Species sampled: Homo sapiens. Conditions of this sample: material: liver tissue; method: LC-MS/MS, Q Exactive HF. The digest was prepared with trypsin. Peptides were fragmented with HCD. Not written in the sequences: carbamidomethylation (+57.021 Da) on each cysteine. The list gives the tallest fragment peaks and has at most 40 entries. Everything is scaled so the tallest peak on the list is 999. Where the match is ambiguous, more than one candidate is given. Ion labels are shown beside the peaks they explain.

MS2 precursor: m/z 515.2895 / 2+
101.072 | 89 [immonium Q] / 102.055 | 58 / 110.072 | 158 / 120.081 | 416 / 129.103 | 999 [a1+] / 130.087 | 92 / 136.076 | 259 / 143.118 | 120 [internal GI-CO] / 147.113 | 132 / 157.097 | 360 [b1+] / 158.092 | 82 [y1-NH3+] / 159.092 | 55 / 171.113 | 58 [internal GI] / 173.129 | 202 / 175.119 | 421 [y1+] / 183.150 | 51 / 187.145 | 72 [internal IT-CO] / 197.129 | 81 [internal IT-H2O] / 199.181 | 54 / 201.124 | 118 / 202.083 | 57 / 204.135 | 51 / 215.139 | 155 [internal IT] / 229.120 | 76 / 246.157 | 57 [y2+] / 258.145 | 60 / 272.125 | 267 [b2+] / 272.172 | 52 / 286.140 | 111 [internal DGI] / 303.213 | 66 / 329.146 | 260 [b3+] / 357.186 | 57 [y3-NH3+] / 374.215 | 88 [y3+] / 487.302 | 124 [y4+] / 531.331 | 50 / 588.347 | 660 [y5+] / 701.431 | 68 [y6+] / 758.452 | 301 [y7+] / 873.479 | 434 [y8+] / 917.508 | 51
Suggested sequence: (+43.01)-IDGITIQAR (99%)
Mods: carbamylation on the N-terminus | Formula: C43H76N14O15 | Precursor error: +2.9 ppm | Share of listed intensity explained: 70% | Bond coverage: 8 of 8 | Species: Homo sapiens | Neutral mass: 1028.564 Da